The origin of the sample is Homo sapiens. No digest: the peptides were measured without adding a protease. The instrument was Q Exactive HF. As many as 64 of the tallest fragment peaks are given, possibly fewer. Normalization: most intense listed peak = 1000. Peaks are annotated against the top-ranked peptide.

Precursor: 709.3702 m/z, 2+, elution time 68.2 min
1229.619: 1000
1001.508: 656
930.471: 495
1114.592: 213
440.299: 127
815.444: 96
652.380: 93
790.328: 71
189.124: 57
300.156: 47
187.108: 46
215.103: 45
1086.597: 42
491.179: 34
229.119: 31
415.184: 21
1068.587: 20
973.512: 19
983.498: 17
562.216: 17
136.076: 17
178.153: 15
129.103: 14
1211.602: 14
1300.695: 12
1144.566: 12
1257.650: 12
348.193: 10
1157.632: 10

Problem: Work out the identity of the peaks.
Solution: 189.12 (y2 +VA); 440.30 (b4); 652.38 (b6 +PD); 815.44 (b7 +Y); 930.47 (b8 +D); 1001.51 (b9 +A); 1114.59 (b10 +L); 1229.62 (b11 +D); 983.50 (b9-18); 1211.60 (b11-18); 973.51 (a9); 1086.60 (a10); 187.11 (int. DV-28); 215.10 (int. DV); 229.12 (int. LD); 300.16 (int. DAL); 415.18 (int. DALD); 491.18 (int. PDYD); 562.22 (int. PDYDA); 136.08 (imm Y)

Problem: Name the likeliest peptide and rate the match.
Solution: VRLAPDYDALDVA
Chance of being right: 0.99
Also possible: -

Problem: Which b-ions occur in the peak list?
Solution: b4, b6, b7, b8, b9, b10 and b11.

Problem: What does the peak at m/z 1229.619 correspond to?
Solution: The peak at m/z 1229.619 is the ion b11, which here means the first 11 residues (VRLAPDYDALD), charge 1+.

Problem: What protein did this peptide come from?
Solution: Large ribosomal subunit protein uL23 (RPL23A, P62750), residues 138 to 150.

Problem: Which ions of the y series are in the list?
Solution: y2.